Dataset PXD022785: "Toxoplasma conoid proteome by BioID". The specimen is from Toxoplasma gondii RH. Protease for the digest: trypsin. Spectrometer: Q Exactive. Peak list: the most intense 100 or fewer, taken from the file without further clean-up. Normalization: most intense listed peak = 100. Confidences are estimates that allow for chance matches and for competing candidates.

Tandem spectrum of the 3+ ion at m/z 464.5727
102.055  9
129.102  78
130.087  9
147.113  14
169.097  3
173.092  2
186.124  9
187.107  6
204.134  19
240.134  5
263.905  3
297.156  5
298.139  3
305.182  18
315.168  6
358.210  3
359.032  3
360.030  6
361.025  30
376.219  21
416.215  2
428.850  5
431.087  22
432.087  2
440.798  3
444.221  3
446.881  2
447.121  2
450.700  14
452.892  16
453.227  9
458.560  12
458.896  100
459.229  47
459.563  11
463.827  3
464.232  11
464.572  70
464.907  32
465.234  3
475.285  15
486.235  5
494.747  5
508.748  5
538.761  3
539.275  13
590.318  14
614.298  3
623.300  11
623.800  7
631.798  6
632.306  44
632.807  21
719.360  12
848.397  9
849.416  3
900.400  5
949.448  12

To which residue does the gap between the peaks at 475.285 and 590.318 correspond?
A difference of 115.033 is observed; it matches aspartate (D), residue mass 115.027.

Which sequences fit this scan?
KGEKTEEDVATGK (prob. 0.99)

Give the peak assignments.
147.113 -> y1, 204.134 -> y2, 305.182 -> y3, 376.219 -> y4, 475.285 -> y5, 590.318 -> y6, 719.360 -> y7, 848.397 -> y8, 949.448 -> y9, 539.275 -> y10++, 632.306 -> y12++, 186.124 -> b2, 315.168 -> b3, 508.748 -> b9++, 623.300 -> b12++, 129.102 -> y1-H2O, 130.087 -> y1-NH3, 187.107 -> y2-NH3, 358.210 -> y4-H2O, 169.097 -> b2-NH3, 297.156 -> b3-H2O, 298.139 -> b3-NH3, 900.400 -> b8-NH3, 450.700 -> b8-NH3++, 614.298 -> b12-H2O++, 458.896 -> precursor-NH3+++, 464.572 -> precursor+++, 173.092 -> internal-AT, 416.215 -> internal-GEKT, 102.055 -> immonium E, 459.229 -> precursor-NH3+++ 13C, 459.563 -> precursor-NH3+++ 13C2, 464.907 -> precursor+++ 13C, 623.800 -> b12++ 13C, 632.807 -> y12++ 13C

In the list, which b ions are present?
b2, b3, b9 and b12.

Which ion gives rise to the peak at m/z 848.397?
What appears at m/z 848.397 is y8, namely the last 8 residues (EEDVATGK), charge 1+.

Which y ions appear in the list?
y1, y2, y3, y4, y5, y6, y7, y8, y9, y10 and y12.